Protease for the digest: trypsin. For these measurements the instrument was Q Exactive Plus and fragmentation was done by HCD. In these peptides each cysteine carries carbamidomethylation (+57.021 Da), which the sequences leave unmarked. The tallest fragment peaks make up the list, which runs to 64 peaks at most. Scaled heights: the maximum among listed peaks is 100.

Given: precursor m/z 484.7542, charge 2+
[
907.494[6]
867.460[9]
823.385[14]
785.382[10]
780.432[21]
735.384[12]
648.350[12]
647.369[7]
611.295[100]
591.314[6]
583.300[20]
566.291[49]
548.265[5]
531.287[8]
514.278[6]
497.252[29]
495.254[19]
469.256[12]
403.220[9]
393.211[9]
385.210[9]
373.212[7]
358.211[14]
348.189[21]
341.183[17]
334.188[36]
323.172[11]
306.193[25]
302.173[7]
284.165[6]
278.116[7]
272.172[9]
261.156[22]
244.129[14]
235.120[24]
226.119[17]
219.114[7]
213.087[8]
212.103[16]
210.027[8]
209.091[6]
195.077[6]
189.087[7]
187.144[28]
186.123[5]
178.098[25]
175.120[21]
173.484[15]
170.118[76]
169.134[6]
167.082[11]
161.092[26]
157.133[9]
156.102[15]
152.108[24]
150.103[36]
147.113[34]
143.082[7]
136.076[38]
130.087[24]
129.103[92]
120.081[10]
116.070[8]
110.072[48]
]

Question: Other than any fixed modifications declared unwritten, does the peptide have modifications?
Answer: Reportable modification: yes; hydroxyisobutyrylation on K3.

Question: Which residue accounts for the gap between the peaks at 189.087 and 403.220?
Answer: The gap equals 214.133 and corresponds to lysine (K) with hydroxyisobutyrylation, which has a residue mass of 214.132.

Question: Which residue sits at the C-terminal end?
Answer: Lysine [K].

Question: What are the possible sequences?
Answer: TSK[+86.0368]AFSNK - 90%

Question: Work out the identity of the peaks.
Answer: y(1)+ at 147.11; y(2)+ at 261.16; y(3)+ at 348.19; y(4)+ at 495.25; y(5)+ at 566.29; y(6)+ at 780.43; y(7)+ at 867.46; b(2)+ at 189.09; b(3)+ at 403.22; y(1)-H2O+ at 129.10; y(1)-NH3+ at 130.09; y(2)-NH3+ at 244.13; b(3)-H2O+ at 385.21; a(2)+ at 161.09; internal SK[+86.0368]A at 373.21; imm(F) at 120.08

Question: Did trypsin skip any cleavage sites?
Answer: It has none.

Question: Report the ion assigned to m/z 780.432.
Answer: mz=780.432; ion=y(6)+; description=the last 6 residues (KAFSNK), charge 1+

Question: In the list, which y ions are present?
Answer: y1, y2, y3, y4, y5, y6 and y7.